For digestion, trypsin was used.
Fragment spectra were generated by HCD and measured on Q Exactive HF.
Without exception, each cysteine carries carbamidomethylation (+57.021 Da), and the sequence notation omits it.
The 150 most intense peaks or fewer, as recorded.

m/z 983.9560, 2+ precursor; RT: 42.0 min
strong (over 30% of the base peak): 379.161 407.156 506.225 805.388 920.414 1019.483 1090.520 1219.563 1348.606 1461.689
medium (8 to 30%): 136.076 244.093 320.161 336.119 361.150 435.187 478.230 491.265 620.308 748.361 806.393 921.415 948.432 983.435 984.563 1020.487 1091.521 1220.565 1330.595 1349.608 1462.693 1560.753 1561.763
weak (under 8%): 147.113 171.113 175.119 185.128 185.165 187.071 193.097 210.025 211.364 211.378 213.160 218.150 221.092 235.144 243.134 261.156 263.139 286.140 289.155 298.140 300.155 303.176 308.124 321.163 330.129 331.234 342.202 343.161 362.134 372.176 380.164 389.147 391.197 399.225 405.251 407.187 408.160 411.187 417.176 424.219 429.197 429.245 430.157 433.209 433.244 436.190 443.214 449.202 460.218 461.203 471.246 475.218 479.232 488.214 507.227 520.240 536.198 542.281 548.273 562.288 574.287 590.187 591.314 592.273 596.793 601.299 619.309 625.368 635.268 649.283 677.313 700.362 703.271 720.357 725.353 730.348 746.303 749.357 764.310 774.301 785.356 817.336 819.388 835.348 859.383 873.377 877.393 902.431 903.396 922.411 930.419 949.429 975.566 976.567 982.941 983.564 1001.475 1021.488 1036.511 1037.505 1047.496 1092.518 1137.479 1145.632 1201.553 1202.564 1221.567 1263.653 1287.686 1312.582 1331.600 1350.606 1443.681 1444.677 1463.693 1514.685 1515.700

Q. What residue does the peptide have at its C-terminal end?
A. Lysine (K).

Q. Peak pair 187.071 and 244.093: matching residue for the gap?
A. Observed 57.022, residue mass 57.021, matched to glycine (G).

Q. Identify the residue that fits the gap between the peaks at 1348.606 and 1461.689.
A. Measured gap 113.083 versus residue mass 113.084: a match to leucine or isoleucine (L/I).

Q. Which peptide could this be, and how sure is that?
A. ADGYVIEEAVN(+0.98)GQECLAK
Chance of being right: 0.99

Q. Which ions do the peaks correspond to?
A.
- 920.414: y_8
- 1348.606: y_12
- 1461.689: y_13
- 1019.483: y_9
- 805.388: y_7
- 1090.520: y_10
- 379.161: a_4
- 407.156: b_4
- 506.225: b_5
- 1462.693: y_13 isotope
- 921.415: y_8 isotope
- 1349.608: y_12 isotope
- 478.230: a_5
- 320.161: int GYV
- 435.187: int DGYV
- 1020.487: y_9 isotope
- 136.076: immonium Y
- 491.265: y_4
- 1091.521: y_10 isotope
- 244.093: b_3
- 1560.753: y_14
- 336.119: int DGY
- 806.393: y_7 isotope
- 620.308: y_5
- 948.432: b_9
- 1561.763: y_14 isotope
- 218.150: y_2
- 619.309: b_6
- 877.393: b_8
- 488.214: b_5-H2O
- 591.314: a_6
- 1350.606: y_12 2nd isotope
- 147.113: y_1
- 389.147: b_4-H2O
- 221.092: int GY
- 193.097: int GY-CO
- 479.232: a_5 isotope
- 507.227: b_5 isotope
- 1443.681: y_13-H2O
- 1463.693: y_13 2nd isotope
- 903.396: y_8-NH3
- 213.160: int VI
- 380.164: a_4 isotope
- 243.134: int IE
- 433.244: int GYVI
- 922.411: y_8 2nd isotope
- 408.160: b_4 isotope
- 372.176: int IEE
- 185.165: int VI-CO
- 330.129: int EEA
- 331.234: y_3
- 443.214: int IEEA
- 286.140: int AVN(+0.98)
- 930.419: b_9-H2O
- 1092.518: y_10 2nd isotope
- 187.071: b_2
- 1001.475: y_9-H2O
- 1444.677: y_13-H2O isotope
- 601.299: b_6-H2O
- 436.190: int DGYV isotope
- 1047.496: b_10
- 263.139: int YV
- 321.163: int GYV isotope
- 430.157: int N(+0.98)GQE
- 343.161: int AVN(+0.98)G
- 949.429: b_9 isotope
- 730.348: b_7-H2O
- 471.246: int VIEE
- 300.155: int EAV
- 859.383: b_8-H2O
- 185.128: int LA
- 171.113: int AV
- 342.202: int VIE
- 429.197: int EEAV
- 1021.488: y_9 2nd isotope
- 235.144: int YV-CO

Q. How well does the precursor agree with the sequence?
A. The error is -0.8 ppm relative to the theoretical m/z of 983.9568.

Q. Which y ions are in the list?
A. y1, y2, y3, y4, y5, y7, y8, y9, y10, y12, y13 and y14.

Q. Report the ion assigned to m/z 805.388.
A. Identity of m/z 805.388: y_7 - the last 7 residues (GQECLAK), charge 1+.

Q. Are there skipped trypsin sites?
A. The peptide contains none.